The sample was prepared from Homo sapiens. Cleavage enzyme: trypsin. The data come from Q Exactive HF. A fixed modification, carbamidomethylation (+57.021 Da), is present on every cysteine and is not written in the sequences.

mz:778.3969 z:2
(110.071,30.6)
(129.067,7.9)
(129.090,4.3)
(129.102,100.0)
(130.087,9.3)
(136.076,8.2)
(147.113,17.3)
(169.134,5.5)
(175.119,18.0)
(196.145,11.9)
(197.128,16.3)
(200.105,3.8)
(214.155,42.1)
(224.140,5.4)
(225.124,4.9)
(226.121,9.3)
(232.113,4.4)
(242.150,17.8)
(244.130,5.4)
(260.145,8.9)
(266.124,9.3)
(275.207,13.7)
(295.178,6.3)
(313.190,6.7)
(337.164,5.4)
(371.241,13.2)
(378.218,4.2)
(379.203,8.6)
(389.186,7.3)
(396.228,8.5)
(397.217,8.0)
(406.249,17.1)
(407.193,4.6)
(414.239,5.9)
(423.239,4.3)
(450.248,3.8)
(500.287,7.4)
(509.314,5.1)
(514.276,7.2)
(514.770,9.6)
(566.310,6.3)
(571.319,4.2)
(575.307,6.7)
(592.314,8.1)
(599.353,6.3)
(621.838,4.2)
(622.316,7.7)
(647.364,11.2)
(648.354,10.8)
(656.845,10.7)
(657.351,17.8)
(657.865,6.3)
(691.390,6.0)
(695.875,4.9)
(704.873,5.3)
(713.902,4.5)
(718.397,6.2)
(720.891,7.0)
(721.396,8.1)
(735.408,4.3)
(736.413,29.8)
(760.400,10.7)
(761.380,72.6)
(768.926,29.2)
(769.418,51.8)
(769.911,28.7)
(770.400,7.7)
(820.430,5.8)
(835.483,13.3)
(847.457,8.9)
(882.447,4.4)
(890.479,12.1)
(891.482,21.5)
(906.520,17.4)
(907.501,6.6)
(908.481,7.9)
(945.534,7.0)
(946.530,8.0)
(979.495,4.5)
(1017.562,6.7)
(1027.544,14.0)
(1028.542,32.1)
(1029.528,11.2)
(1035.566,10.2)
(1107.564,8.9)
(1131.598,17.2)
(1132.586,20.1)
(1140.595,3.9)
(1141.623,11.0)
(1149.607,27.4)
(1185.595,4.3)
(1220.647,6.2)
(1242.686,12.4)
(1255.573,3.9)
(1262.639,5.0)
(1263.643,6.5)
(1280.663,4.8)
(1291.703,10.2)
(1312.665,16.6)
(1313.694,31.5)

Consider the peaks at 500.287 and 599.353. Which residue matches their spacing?
The two peaks differ by 99.066; this matches valine (V), residue mass 99.068.

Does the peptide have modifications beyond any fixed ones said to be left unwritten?
No, none to report.

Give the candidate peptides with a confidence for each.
{"DKYNEAVHVEPVR": 0.99}

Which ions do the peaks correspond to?
immonium H 110.071
y6 736.413
y10 1149.607
y10-NH3 1132.586
y1 175.119
y8 906.520
y10-H2O 1131.598
y11 1312.665
y7 835.483
y3 371.241
y11++ 656.845
y9 1035.566
b2-H2O 226.121
a3 379.203
immonium Y 136.076
y12++ 13C 721.396
y4 500.287
b3-H2O 389.186
y12++ 720.891
y10++ 575.307
y9-H2O 1017.562
y5 599.353
y10-H2O++ 566.310
y6-H2O 718.397
b2 244.130
b3 407.193

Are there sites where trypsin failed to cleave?
1 in total, after K2.

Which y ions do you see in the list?
y1, y3, y4, y5, y6, y7, y8, y9, y10, y11 and y12.

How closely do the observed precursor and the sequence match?
Since the calculated m/z is 778.3968, the error works out to +0.1 ppm.